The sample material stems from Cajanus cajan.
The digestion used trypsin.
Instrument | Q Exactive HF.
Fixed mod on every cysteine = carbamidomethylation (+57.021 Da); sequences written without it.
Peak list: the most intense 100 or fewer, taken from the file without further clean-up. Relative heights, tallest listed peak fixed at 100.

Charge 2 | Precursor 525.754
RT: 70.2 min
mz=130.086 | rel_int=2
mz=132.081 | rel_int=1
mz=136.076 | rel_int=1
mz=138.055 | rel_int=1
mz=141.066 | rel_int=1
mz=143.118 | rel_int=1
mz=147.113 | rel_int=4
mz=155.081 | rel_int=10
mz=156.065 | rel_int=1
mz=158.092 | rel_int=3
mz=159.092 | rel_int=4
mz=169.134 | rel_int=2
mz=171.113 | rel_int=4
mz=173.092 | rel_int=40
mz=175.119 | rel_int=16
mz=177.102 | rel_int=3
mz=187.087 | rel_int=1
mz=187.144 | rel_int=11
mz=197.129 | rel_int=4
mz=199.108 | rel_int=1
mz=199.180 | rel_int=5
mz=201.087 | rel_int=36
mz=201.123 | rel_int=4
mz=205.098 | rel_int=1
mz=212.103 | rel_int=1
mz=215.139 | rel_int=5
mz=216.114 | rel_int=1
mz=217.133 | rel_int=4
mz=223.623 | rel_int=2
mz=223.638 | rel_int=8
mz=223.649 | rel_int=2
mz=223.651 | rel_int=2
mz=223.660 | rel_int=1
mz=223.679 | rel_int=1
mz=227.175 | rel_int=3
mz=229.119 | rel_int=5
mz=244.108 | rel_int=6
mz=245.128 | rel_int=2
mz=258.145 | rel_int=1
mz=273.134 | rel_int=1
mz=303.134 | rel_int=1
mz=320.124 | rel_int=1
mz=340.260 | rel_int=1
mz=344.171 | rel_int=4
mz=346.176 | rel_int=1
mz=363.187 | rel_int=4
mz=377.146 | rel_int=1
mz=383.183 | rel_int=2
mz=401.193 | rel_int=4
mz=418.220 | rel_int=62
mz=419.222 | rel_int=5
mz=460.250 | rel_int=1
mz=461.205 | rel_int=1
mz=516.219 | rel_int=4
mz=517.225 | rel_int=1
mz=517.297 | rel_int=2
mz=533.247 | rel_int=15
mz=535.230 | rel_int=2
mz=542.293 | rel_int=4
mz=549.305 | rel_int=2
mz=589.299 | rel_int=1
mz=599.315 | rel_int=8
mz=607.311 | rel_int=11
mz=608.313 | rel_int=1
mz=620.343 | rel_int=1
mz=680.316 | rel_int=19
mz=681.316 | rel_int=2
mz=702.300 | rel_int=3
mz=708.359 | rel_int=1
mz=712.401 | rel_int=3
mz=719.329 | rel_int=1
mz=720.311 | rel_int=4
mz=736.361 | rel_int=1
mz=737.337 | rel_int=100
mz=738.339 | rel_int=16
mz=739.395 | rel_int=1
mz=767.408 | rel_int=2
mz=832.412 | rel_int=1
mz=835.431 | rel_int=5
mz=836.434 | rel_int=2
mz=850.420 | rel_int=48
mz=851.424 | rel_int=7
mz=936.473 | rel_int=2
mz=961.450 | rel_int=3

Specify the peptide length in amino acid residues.
9 residues in total.

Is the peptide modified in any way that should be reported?
No modification to report.

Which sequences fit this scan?
AEIGFDGWR - 0.99

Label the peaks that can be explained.
IG-CO internal 143.12 | y1-NH3 158.09 | Imm-W 159.09 | IG internal 171.11 | a2 173.09 | y1 175.12 | GF-CO internal 177.10 | b2 201.09 | GF internal 205.10 | GW-CO internal 216.11 | GW internal 244.11 | GFD internal 320.12 | y2-NH3 344.17 | GFDG internal 377.15 | y3-NH3 401.19 | y3 418.22 | y3 iso1 419.22 | y4-NH3 516.22 | y4-NH3 iso1 517.23 | y4 533.25 | y5 680.32 | y5 iso1 681.32 | y6-H2O 719.33 | y6-NH3 720.31 | y6 737.34 | y6 iso1 738.34 | y7-H2O 832.41 | y7 850.42 | y7 iso1 851.42 | y8-H2O 961.45

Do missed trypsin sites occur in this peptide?
None were missed.